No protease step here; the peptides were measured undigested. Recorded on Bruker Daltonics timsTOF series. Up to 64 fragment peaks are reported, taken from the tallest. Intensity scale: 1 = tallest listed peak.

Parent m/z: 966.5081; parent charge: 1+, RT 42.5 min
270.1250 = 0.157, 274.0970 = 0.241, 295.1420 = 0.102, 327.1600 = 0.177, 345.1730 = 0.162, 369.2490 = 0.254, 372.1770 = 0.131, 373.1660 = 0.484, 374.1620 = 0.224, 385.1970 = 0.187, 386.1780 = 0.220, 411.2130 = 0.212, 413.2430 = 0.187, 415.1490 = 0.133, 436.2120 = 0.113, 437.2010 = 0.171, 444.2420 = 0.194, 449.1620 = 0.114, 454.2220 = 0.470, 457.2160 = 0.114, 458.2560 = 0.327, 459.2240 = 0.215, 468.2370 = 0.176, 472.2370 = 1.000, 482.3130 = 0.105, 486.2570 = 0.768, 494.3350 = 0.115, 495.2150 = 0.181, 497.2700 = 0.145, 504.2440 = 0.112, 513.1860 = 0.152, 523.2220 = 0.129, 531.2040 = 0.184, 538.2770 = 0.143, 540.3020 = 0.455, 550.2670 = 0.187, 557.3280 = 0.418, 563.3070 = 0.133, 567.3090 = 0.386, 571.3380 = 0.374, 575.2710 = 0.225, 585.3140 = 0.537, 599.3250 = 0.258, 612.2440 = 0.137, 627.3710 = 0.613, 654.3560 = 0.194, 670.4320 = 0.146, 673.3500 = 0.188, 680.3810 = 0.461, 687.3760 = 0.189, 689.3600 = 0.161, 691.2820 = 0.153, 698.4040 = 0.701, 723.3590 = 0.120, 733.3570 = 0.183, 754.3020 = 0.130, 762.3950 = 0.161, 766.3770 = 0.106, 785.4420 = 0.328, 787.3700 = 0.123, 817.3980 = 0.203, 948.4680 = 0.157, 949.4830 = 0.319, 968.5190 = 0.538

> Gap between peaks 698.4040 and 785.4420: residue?
Gap of 87.0380 observed, consistent with residue mass 87.0320 for serine (S).

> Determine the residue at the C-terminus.
That is tyrosine (Y).

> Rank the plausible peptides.
SEGVVLLSY (99%)

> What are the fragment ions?
274.0970 = b3, 345.1730 = a4, 369.2490 = int GVVL, 373.1660 = b4, 444.2420 = a5, 454.2220 = b5-H2O, 472.2370 = b5, 557.3280 = a6, 567.3090 = b6-H2O, 585.3140 = b6, 680.3810 = b7-H2O, 698.4040 = b7, 785.4420 = b8, 948.4680 = parent-H2O, 949.4830 = parent-NH3